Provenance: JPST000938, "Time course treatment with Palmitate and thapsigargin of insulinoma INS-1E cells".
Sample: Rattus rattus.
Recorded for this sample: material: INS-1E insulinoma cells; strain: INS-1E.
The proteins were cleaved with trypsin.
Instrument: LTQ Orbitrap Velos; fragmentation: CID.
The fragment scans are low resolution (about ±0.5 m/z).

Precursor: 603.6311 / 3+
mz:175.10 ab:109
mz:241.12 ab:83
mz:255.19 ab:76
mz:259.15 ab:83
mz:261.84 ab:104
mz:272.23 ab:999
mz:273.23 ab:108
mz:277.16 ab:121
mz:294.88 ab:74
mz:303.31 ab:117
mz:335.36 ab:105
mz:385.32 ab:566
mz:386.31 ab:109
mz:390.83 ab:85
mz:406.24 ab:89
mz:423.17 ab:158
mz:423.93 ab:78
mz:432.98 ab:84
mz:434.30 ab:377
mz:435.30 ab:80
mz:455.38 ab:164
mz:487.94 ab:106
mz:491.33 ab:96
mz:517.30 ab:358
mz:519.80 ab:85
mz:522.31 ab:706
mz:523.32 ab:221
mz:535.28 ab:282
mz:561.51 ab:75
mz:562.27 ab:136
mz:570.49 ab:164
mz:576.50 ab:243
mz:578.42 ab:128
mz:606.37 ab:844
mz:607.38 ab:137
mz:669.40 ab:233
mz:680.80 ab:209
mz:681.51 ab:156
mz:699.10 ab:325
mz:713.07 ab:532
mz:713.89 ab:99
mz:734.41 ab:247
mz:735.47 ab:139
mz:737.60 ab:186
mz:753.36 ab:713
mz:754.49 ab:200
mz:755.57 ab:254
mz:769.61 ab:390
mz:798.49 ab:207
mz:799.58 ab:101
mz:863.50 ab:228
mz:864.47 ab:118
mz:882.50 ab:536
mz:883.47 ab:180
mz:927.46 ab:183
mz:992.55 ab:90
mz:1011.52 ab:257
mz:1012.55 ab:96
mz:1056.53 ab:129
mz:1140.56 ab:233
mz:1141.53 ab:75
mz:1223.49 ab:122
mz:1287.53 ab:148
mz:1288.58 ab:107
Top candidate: (+304.21)-ETAFEEEM(+15.99)HLPR
Confidence: very high
Chemical formula: C71[13C]7H121N20[15N]O26S
Monoisotopic mass: 1807.8718 Da
Matched intensity: 72%
Bond coverage: 11 of 11
Observed mass: 1807.871 Da
Interpreted peaks: 175.10 y1+ | 255.19 y2-NH3+ | 261.84 y4++ | 272.23 y2+ | 335.36 y5++ | 385.32 y3+ | 386.31 y3+ iso1 | 390.83 y6-H2O++ | 406.24 a1+ | 434.30 b1+ | 435.30 b1+ iso1 | 455.38 y7-H2O++ | 517.30 b2-H2O+ | 519.80 y8-H2O++ | 522.31 y4+ | 523.32 y4+ iso1 | 535.28 b2+ | 578.42 a3+ | 606.37 b3+ | 607.38 b3+ iso1 | 669.40 y5+ | 713.07 b9++ | 753.36 b4+ | 754.49 b4+ iso1 | 769.61 b10++ | 798.49 y6+ | 799.58 y6+ iso1 | 882.50 b5+ | 883.47 b5+ iso1 | 927.46 y7+ | 1011.52 b6+ | 1012.55 b6+ iso1 | 1056.53 y8+ | 1140.56 b7+ | 1141.53 b7+ iso1 | 1287.53 b8+ | 1288.58 b8+ iso1